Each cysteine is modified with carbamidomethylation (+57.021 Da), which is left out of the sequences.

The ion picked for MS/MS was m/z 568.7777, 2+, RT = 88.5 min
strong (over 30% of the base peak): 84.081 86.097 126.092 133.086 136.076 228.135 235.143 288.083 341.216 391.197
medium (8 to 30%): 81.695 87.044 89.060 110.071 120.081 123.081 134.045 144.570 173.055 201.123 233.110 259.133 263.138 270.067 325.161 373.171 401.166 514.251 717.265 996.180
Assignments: 134.045 is y1 +D, 233.110 is y2 +V, 173.055 is b2 +DG, 288.083 is b3 +D, 401.166 is b4 +I, 514.251 is b5 +L, 270.067 is b3-H2O, 373.171 is a4, 341.216 is int(LGK[Acetyl]), 391.197 is int(GK[Acetyl]Y), 86.097 is imm. L/I, 126.092 is imm. K(ac)-NH3, 136.076 is imm. Y
Suggested sequence: DGDILGK[Acetyl]YVD
Probability correct: 0.99
Mods: acetylation on K7; Molecular formula: C50H77N11O19; Calculated monoisotopic mass: 1135.5397 Da; Precursor mass error: +1.0 ppm; Bonds covered: 6 of 9; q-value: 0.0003; Taxon: Homo sapiens; Order taken from the database: D1-G2, G6-Y8

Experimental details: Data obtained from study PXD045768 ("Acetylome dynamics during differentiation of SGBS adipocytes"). In terms of species, the sample is from Homo sapiens. Digested with trypsin. MS/MS acquired on Q Exactive HF.